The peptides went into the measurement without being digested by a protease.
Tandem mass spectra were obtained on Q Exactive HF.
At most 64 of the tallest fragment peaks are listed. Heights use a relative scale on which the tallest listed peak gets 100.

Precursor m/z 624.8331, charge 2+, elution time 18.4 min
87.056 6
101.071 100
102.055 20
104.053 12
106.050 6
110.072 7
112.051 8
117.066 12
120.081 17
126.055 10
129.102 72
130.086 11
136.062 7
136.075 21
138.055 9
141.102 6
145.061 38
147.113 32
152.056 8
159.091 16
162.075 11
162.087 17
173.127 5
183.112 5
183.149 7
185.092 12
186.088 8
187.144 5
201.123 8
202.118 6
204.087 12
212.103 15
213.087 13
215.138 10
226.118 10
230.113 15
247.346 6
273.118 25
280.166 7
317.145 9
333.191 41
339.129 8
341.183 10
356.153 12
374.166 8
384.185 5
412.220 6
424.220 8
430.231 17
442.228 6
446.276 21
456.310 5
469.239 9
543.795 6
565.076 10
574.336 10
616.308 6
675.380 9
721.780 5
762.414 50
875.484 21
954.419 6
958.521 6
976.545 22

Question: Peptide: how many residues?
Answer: 11 residues in total.

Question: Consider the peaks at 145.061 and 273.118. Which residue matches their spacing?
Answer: The match is glutamine (Q): gap 128.057, residue mass 128.059.

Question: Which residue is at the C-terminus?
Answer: Lysine [K].

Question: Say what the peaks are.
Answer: [(147.113, "y1"), (333.191, "y2"), (446.276, "y3"), (574.336, "y4"), (675.380, "y5"), (762.414, "y6"), (976.545, "y8"), (145.061, "b2"), (273.118, "b3"), (374.166, "b4"), (129.102, "y1-18"), (130.086, "y1-17"), (543.795, "y9-18^2"), (356.153, "b4-18"), (469.239, "b5-18"), (117.066, "a2"), (317.145, "int. STQ"), (430.231, "int. QTLS"), (101.071, "imm(Q)"), (159.091, "imm(W)")]

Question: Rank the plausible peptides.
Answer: SGQTLSTQLWK
P(correct): 99%

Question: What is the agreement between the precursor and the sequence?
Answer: The calculated m/z is 624.8328, so the error is +0.5 ppm.

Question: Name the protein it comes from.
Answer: Stromal membrane-associated protein 1 (SMAP1, Q8IYB5), residues 457 to 467.

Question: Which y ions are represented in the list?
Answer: y1, y2, y3, y4, y5, y6 and y8.